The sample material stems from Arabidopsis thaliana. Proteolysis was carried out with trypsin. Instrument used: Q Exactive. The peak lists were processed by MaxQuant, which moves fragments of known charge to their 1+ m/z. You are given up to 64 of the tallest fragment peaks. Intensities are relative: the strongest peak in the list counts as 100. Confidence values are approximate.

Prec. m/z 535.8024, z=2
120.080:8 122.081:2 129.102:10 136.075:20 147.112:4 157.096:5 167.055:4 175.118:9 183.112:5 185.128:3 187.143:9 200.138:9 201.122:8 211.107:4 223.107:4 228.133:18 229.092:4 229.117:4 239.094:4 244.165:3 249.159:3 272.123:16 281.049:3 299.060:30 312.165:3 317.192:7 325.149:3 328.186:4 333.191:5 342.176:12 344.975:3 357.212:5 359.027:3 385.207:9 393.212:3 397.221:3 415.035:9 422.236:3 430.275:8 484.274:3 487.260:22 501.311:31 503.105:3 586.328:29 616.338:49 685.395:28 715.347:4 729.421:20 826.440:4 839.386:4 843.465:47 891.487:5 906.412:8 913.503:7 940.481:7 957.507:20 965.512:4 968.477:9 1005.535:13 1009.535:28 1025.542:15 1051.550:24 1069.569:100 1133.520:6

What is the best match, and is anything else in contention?
#1 INNLDALAAR [99%]

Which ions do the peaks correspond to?
175.118 -> y1, 317.192 -> y3, 430.275 -> y4, 501.311 -> y5, 616.338 -> y6, 729.421 -> y7, 843.465 -> y8, 422.236 -> y8^2, 957.507 -> y9, 228.133 -> b2, 342.176 -> b3, 826.440 -> y8-NH3, 940.481 -> y9-NH3, 211.107 -> b2-NH3, 325.149 -> b3-NH3, 200.138 -> a2

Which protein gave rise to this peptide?
Protein ACTIVITY OF BC1 COMPLEX KINASE 7, chloroplastic (ABC1K7, B9DGY1), residues 384 to 393; number of other genes with the same peptide: 1.

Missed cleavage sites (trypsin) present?
No missed sites.

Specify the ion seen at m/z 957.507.
Peak at m/z 957.507, assigned y9: the last 9 residues (NNLDALAAR), charge 1+.

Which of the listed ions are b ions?
b2 and b3.